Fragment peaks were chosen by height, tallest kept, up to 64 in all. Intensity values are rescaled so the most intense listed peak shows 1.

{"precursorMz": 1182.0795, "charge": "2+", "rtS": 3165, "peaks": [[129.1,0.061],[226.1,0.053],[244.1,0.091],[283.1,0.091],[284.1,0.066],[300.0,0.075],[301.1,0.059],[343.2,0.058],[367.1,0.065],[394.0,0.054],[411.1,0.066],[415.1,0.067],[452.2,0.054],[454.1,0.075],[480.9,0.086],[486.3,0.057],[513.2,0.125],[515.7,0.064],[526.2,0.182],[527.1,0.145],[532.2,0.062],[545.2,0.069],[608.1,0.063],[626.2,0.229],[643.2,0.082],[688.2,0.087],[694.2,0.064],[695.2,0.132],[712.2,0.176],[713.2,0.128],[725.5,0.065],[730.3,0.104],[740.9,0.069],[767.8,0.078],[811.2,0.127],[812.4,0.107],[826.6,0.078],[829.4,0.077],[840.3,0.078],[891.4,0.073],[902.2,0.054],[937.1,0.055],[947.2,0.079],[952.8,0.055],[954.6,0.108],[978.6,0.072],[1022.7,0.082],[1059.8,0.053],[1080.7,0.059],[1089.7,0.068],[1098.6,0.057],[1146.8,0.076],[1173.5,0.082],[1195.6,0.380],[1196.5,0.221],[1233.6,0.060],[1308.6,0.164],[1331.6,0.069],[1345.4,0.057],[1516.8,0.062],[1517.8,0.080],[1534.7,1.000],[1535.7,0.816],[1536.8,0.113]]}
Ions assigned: y15 (1534.7), y15 isotope (1535.7), y12 (1195.6), b6-NH3 (626.2), y12 isotope (1196.5), b5-H2O (526.2), b7-H2O (712.2), y13 (1308.6), b8-H2O (811.2), y5 (513.2), y9 (954.6), b7 (730.3), b2 (244.1), b3-H2O (283.1), b6 (643.2), y15-NH3 (1517.8), y15 2+ (767.8), y8 (826.6), b8 (829.4), b4-H2O (411.1), y7 (725.5), y15-H2O (1516.8), y1-H2O (129.1), y11 (1098.6), b2-H2O (226.1)
Peptide matches:
  ENGQDVSVPELPSGQTVIGHDGK [99%]
Modified residues: none
Elemental formula: C99H159N29O38
Precursor error: +1.8 ppm
Bonds covered: 11 of 22
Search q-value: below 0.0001
Measured neutral mass: 2362.144 Da
Order taken from the database: E1-N2, G3-V6, P9-E10, S13-G14, V17-I18, G19-K23

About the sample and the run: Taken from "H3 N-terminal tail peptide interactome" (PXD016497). Source species: Xenopus laevis. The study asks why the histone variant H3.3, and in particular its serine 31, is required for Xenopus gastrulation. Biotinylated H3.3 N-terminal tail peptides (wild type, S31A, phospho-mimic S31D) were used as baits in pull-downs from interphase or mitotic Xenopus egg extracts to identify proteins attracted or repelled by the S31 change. Recorded for this sample: material: egg extract; extract: biotinylated H3.3 N-terminal tail peptide pull-down, streptavidin beads. Proteins were proteolysed with trypsin. Setup: Orbitrap Fusion, HCD. Low-resolution MS/MS; allow 0.5 m/z on fragment masses.